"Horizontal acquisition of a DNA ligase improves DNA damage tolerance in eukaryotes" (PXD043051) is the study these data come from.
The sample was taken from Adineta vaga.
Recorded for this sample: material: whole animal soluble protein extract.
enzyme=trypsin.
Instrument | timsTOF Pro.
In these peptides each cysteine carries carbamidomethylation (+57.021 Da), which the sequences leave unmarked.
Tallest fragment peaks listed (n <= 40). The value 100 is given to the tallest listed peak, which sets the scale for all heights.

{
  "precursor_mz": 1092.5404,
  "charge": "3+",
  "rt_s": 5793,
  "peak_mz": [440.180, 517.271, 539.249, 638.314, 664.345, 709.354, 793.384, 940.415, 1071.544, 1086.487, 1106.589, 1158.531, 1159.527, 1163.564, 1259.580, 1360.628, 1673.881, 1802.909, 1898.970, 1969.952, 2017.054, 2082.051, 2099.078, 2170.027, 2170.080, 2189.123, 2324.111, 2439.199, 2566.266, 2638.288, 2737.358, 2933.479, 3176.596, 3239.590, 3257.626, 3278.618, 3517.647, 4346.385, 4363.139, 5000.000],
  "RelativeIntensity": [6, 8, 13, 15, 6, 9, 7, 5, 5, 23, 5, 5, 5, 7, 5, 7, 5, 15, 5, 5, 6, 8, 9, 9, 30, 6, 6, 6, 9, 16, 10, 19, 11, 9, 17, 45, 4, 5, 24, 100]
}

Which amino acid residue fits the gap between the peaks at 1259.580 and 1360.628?
Here the gap is 101.048, a match for threonine (T) with its residue mass of 101.048.

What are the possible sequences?
(ac)-ANDPVVAQLRPDQVQEITTAFM(ox)EFDINR
Assignment confidence: 99%

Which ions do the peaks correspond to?
y25+ (2933.48), y22+ (2638.29), b6+ (638.31), b16+ (1802.91), b5+ (539.25), y23+ (2737.36), y18+ (2170.03), b7+ (709.35), y4+ (517.27), y6+ (793.38), y19++ (1163.56), y11+ (1360.63), y5+ (664.35), b18+ (2017.05), b4+ (440.18), y20+ (2439.20), b20+ (2189.12), b15+ (1673.88), y10+ (1259.58), y9+ (1158.53), y9+ iso1 (1159.53), b10+ (1106.59), b17-NH3+ (1898.97), y7+ (940.42)

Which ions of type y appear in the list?
y4, y5, y6, y7, y9, y10, y11, y18, y19, y20, y22, y23 and y25.

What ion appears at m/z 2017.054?
That peak, m/z 2017.054, is b18+: the first 18 residues (ANDPVVAQLRPDQVQEIT), charge 1+.